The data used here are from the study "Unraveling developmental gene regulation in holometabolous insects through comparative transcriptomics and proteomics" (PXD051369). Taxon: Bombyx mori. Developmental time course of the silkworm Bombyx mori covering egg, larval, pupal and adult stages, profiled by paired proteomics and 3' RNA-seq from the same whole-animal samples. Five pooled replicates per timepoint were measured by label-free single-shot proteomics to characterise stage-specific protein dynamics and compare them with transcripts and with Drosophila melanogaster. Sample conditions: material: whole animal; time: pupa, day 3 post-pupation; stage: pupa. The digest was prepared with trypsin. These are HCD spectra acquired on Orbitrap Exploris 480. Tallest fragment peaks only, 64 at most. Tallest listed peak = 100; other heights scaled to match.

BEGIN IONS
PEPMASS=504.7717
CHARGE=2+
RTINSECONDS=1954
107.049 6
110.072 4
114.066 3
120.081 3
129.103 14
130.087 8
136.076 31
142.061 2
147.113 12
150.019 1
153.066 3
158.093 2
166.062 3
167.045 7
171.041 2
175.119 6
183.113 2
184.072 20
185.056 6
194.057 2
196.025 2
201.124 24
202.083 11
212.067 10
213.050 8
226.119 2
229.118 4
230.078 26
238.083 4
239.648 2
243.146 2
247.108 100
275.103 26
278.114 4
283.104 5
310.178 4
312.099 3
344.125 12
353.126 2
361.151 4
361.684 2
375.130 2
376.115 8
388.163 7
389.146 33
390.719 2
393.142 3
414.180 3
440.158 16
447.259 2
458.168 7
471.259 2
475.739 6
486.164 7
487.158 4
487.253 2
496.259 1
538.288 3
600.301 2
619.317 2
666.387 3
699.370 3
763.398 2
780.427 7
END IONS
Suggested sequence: DLNKEVYK 99%
Mods: none
Elemental formula: C45H73N11O15
Precursor mass error: +0.1 ppm
Matched intensity: 24%
Source protein: Aconitate hydratase, mitochondrial (A0A8R1WL36)
Residues: 151-158
Neutral mass: 1007.529 Da
Stretches of unproven order: none
Matched peaks:
- 129.103: y1-H2O
- 130.087: y1-NH3
- 136.076: Imm-Y
- 147.113: y1
- 201.124: a2
- 229.118: b2
- 310.178: y2
- 390.719: y6++
- 447.259: y7++
- 471.259: b4
- 496.259: precursor-NH3++
- 538.288: y4
- 600.301: b5
- 666.387: y5
- 699.370: b6
- 763.398: y6-NH3
- 780.427: y6